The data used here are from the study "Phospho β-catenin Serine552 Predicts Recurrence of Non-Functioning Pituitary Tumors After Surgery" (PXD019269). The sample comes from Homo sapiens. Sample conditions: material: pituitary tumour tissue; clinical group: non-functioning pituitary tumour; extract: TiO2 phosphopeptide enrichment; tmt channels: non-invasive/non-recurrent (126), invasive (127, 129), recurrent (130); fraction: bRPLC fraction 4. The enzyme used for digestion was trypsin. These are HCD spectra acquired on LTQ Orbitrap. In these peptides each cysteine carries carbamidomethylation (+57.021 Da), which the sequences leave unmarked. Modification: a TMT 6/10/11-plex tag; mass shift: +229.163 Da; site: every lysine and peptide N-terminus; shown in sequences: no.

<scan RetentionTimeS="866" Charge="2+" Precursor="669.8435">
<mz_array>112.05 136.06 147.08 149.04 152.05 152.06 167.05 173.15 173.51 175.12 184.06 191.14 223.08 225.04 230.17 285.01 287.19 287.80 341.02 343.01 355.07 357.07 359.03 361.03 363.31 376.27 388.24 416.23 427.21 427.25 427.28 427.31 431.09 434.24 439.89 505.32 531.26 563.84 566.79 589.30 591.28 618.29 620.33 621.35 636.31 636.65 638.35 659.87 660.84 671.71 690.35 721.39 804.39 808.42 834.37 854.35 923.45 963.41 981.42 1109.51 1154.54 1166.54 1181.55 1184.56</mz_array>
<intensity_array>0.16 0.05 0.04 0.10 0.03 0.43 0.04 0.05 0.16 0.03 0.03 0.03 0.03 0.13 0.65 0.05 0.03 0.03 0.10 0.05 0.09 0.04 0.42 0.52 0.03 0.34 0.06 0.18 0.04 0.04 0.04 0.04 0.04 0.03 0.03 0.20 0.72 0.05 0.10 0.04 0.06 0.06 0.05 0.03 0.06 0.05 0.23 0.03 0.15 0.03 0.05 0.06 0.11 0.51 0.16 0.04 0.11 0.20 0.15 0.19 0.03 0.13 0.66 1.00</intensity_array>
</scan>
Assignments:
376.27 y1
505.32 y2
721.39 y4
808.42 y5
923.45 y6
287.19 b1
416.23 b2
531.26 b3
618.29 b4
834.37 b6
963.41 b7
388.24 a2
660.84 prec-H2O^2
230.17 cleaved tag
Best match: GEDSSEEK
Confidence: 99%
Mods: only the fixed ones
Chemical formula: C49[13C]8H93N11[15N]2O23
Precursor mass error: +0.6 ppm
Share of listed intensity explained: 36%
Protein match: Secretogranin-1 (CHGB, P05060)
Neutral mass: 1337.672 Da
Order taken from the database: S5-E6